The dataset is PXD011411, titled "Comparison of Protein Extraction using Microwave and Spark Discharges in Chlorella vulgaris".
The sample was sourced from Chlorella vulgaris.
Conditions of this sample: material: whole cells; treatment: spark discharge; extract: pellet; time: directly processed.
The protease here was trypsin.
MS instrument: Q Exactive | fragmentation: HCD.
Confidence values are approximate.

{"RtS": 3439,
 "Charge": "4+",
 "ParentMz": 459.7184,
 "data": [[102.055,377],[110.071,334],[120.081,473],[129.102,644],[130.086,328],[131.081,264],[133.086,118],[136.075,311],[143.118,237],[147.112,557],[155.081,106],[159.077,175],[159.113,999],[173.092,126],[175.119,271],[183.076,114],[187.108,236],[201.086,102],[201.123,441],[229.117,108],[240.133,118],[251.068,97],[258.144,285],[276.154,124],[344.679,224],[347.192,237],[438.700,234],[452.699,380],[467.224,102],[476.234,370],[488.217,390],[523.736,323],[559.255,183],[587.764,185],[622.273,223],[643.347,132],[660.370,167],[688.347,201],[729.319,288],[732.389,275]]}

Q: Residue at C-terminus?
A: Lysine (K).

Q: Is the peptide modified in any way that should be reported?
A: The answer is no.

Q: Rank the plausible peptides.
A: SAEQHDVHAAAGSVEAEK
How sure: 0.99

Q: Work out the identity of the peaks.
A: 147.112 -> y1, 276.154 -> y2, 347.192 -> y3, 476.234 -> y4, 159.077 -> b2, 452.699 -> b8^2, 488.217 -> b9^2, 523.736 -> b10^2, 559.255 -> b11^2, 587.764 -> b12^2, 129.102 -> y1-H2O, 130.086 -> y1-NH3, 258.144 -> y2-H2O, 622.273 -> b13-H2O^2, 131.081 -> a2, 159.113 -> int(SV-CO), 173.092 -> int(AE-CO), 183.076 -> int(AE-H2O), 187.108 -> int(SV), 201.086 -> int(AE), 201.123 -> int(VE-CO), 229.117 -> int(VE), 102.055 -> imm. E, 110.071 -> imm. H

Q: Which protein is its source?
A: Uncharacterized protein (D9Q98_007845, A0A9D4THN7), residues 63 to 80.

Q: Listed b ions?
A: b2, b8, b9, b10, b11 and b12.

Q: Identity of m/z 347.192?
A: m/z 347.192, ion y3, the last 3 residues (AEK), charge 1+.